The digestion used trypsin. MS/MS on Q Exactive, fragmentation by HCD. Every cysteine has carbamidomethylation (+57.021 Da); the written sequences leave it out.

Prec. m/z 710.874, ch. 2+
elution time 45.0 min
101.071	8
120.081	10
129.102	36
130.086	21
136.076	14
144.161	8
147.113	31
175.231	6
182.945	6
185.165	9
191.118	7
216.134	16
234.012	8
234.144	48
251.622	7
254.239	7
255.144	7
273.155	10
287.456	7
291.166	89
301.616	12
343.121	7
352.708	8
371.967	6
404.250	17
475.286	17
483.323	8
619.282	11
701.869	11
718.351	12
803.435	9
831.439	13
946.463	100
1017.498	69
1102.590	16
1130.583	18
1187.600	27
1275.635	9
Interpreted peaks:
* 147.113 = y1 +K
* 234.144 = y2 +S
* 291.166 = y3 +G
* 404.250 = y4 +I
* 475.286 = y5 +A
* 619.282 = b5
* 718.351 = b6 +V
* 831.439 = b7 +I
* 946.463 = b8 +D
* 1017.498 = b9 +A
* 1130.583 = b10 +I
* 1187.600 = b11 +G
* 129.102 = y1-H2O
* 130.086 = y1-NH3
* 216.134 = y2-H2O
* 273.155 = y3-H2O
* 191.118 = a2
* 803.435 = a7
* 1102.590 = a10
* 701.869 = p-H2O++
* 120.081 = imm. F
Likeliest peptide: AFRDEVIDAIGSK
Conf.: 99%
Mods: none
Calculated mass: 1419.7358 Da
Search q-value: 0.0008
Residues whose order the peaks leave open: A1-E5